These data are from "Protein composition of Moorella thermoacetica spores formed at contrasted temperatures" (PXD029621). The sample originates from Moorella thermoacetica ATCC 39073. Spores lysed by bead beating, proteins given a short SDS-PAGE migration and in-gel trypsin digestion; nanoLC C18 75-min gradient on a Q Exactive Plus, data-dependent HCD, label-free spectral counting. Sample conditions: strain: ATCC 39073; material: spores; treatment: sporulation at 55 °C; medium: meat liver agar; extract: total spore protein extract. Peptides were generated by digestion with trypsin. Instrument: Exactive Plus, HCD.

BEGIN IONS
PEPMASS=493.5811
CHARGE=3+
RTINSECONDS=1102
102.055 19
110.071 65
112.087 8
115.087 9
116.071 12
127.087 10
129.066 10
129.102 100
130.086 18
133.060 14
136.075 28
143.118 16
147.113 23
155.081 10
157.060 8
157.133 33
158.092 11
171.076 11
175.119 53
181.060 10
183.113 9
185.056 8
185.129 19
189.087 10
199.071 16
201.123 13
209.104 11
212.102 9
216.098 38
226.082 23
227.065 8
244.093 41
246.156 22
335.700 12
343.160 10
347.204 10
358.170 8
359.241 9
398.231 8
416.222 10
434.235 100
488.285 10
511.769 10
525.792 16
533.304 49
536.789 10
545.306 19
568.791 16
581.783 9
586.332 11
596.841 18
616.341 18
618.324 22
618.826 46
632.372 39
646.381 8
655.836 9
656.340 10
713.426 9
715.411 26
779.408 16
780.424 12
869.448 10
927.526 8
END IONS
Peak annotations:
  175.119 y1 +R
  246.156 y2 +A
  347.204 y3 +T
  434.235 y4 +S
  533.304 y5 +V
  632.372 y6 +V
  779.408 y7 +M[Oxidation]
  511.769 y9++ +DK
  568.791 y10++ +N
  618.324 y11++ +V
  244.093 b2 +NE
  343.160 b3 +V
  158.092 y1-NH3
  416.222 y4-H2O
  715.411 y7-CH4SO
  536.789 y10-CH4SO++
  226.082 b2-H2O
  227.065 b2-NH3
  216.098 a2
  358.170 internal NDK
  102.055 imm E
  112.087 imm R-NH3
Plausible peptides:
#1 NEVNDKM[Oxidation]VVSTAR, 99%
Mass error: +1.3 ppm | Matched intensity: 44% | Bonds covered: 10 of 12 | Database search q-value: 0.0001 | Residues the ladder does not order: N1-E2, D5-K6